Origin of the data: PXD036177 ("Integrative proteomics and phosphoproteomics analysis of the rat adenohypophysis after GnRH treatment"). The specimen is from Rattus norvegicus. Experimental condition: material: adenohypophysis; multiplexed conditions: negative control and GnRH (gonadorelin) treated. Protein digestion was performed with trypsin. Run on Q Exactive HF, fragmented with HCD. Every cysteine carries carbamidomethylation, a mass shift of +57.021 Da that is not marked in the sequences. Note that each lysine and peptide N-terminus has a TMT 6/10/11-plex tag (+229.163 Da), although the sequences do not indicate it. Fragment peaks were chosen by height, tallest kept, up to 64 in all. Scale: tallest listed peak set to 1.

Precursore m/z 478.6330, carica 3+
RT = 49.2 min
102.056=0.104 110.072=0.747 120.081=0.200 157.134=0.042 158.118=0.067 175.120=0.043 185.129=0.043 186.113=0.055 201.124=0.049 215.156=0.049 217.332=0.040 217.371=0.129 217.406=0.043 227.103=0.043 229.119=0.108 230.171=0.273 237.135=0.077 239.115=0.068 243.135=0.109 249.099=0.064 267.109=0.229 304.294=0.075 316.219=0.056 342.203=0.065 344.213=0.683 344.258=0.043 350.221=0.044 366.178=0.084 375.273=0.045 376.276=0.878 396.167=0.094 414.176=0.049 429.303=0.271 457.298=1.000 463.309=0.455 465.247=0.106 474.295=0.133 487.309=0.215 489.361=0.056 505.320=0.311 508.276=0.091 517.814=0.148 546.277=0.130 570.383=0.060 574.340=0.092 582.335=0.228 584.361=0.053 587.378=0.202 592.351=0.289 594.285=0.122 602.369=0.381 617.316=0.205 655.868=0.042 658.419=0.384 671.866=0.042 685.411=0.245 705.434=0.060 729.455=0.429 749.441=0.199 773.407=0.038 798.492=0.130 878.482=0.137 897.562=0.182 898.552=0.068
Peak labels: 376.28 -> y1 +K, 463.31 -> y2 +S, 592.35 -> y3 +E, 705.43 -> y4 +L, 474.30 -> b2 +ML, 587.38 -> b3 +I, 658.42 -> b4 +A, 729.46 -> b5 +A, 574.34 -> y3-H2O, 344.21 -> y4-H2O(2+), 102.06 -> imm(E), 230.17 -> whole tag
Assignment: MLIAALESK
Reliability: confident, 99%
Formula: C59[13C]8H118N12[15N]2O17S; Precursor mass error: +3.0 ppm; Matched intensity: 36%; Bond coverage: 7 of 8; Protein: Myosin heavy chain 14 (Myh14, A0A8I6A9A3); Residues: 1876-1884; Protein's organism: Rattus norvegicus; Observed mass: 1432.877 Da; Order not shown by the fragments: M1-L2
Probably mixed in: NILDLVHEFPEK/4 at m/z 478.78, with 457.30 -> b2, 505.32 -> y2, 570.38 -> b3, 602.37 -> y3, 685.41 -> b4, 749.44 -> y4, 798.49 -> b5, 878.48 -> y5, 897.56 -> b6